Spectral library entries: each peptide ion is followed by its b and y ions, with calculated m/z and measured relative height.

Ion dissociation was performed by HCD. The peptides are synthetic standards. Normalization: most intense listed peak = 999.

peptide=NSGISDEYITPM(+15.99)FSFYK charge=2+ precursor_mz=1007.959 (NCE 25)
147.113	42	y1+
202.082	133	b2+
259.104	535	b3+
372.188	161	b4+
457.245	29	y3+
544.277	99	y4+
574.247	51	b6+
703.289	145	b7+
838.380	49	y6+
866.353	153	b8+
935.433	818	y7+
950.937	30	y16++
979.437	310	b9+
1036.481	999	y8+
1080.484	136	b10+
1149.565	400	y9+
1312.628	315	y10+
1441.671	136	y11+
1556.698	161	y12+
1643.730	540	y13+

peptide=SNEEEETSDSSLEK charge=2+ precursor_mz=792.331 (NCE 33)
147.113	167	y1+
202.082	999	b2+
276.155	204	y2+
331.125	538	b3+
389.239	146	y3+
433.709	10	y8++
460.167	207	b4+
476.271	213	y4+
563.304	408	y5+
589.210	95	b5+
678.330	229	y6+
718.253	50	b6+
765.362	570	y7+
819.300	20	b7+
866.410	826	y8+
906.332	7	b8+
995.453	614	y9+
1124.495	639	y10+
1253.538	378	y11+
1382.581	164	y12+

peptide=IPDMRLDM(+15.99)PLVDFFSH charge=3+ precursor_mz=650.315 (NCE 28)
156.077	637	y1+
211.144	179	b2+
243.109	438	y2+
307.160	8	b5++
326.171	26	b3+
376.174	17	y6++
390.177	164	y3+
421.215	83	b7++
481.243	283	y8++
494.733	267	b8++
537.246	283	y4+
543.260	473	b9++
554.760	36	y9++
599.802	135	b10++
649.336	28	b11++
652.273	552	y5+
706.849	83	b12++
726.397	7	b6+
746.866	22	y12++
751.341	653	y6+
780.383	75	b13++
812.387	272	y13++
841.424	62	b7+
853.918	7	b14++
864.425	63	y7+
869.900	388	y14++
897.434	12	b15++
918.426	999	y15++
961.478	199	y8+
988.459	133	b8+
1085.512	46	b9+
1108.513	31	y9+
1198.596	8	b10+

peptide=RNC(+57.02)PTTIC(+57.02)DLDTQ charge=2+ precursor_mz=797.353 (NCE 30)
147.076	958	y1+
248.124	988	y2+
271.151	95	b2+
363.151	128	y3+
365.669	10	b6++
422.211	27	b7++
431.182	300	b3+
476.235	52	y4+
502.226	45	b8++
528.235	24	b4+
559.740	75	b9++
591.262	26	y5+
616.282	28	b10++
629.282	261	b5+
673.795	21	b11++
724.319	83	b12++
730.330	410	b6+
751.293	111	y6+
843.414	999	b7+
864.377	25	y7+
1003.445	265	b8+
1118.472	850	b9+
1163.525	29	y10+
1231.556	437	b10+
1346.583	776	b11+
1447.630	189	b12+

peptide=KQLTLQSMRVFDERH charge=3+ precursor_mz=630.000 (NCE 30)
156.077	505	y1+
257.161	91	b2+
312.178	58	y2+
370.245	70	b3+
441.220	635	y3+
471.293	13	b4+
479.746	10	y7++
543.808	25	b9++
545.267	15	y8++
556.247	13	y4+
588.783	76	y9++
593.342	7	b10++
652.812	117	y10++
703.316	20	y5+
709.354	108	y11++
724.390	269	b12++
759.878	394	y12++
788.911	18	b13++
802.384	16	y6+
816.420	999	y13++
866.962	24	b14++
880.449	799	y14++

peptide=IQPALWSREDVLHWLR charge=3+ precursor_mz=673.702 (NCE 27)
175.119	12	y1+
242.150	138	b2+
339.203	3	b3+
412.250	5	y6++
474.282	6	y3+
611.341	12	y4+
655.852	12	y10++
724.425	8	y5+
748.891	23	y11++
805.434	32	y12++
823.494	9	y6+
840.952	24	y13++
889.478	999	y14++
953.508	13	y15++

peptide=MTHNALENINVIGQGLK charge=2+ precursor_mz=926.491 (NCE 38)
147.113	392	y1+
260.197	93	y2+
317.218	436	y3+
370.154	412	b3+
445.277	82	y4+
456.206	53	b8++
484.197	391	b4+
502.298	999	y5+
555.234	547	b5+
615.382	488	y6+
668.318	77	b6+
714.451	210	y7+
828.494	227	y8+
911.404	185	b8+
941.578	79	y9+
1024.488	96	b9+
1184.663	147	y11+
1297.747	64	y12+

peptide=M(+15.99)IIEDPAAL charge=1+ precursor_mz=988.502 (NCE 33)
261.127	999	b2+
274.176	100	y3+
371.229	749	y4+
374.211	905	b3+
503.253	117	b4+
618.280	187	b5+